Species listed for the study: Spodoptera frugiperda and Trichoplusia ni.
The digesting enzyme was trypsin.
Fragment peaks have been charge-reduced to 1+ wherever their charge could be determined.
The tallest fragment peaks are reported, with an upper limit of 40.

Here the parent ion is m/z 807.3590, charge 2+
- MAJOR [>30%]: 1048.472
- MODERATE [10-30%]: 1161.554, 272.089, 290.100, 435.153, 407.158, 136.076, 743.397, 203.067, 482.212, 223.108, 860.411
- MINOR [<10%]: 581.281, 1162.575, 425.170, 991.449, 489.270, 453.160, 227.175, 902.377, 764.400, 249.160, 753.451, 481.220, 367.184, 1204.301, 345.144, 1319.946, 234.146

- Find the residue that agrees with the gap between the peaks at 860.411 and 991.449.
  The spacing comes out at 131.038. That corresponds to methionine (M), residue mass 131.040.

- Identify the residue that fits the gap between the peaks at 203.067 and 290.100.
  The match is serine (S): gap 87.033, residue mass 87.032.

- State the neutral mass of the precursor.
  1612.703 Da, calculated as (m/z − 1.00728) × 2.

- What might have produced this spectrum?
  SDSYIGMDQQQDVK
Confidence in the match: 99%

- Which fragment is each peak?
  1048.472  y9
1161.554  y10
272.089  b3-H2O
290.100  b3
435.153  b4-H2O
136.076  Imm-Y
203.067  b2
860.411  y7
581.281  y10++
991.449  y8
489.270  y4
453.160  b4

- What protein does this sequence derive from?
  Translocation protein SEC63 homolog (LOC113495460, A0A7E5VNY1, Trichoplusia ni), residues 704 to 717.

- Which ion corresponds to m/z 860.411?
  m/z 860.411 is y7: the last 7 residues (DQQQDVK), charge 1+.

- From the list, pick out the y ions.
  y4, y7, y8, y9 and y10.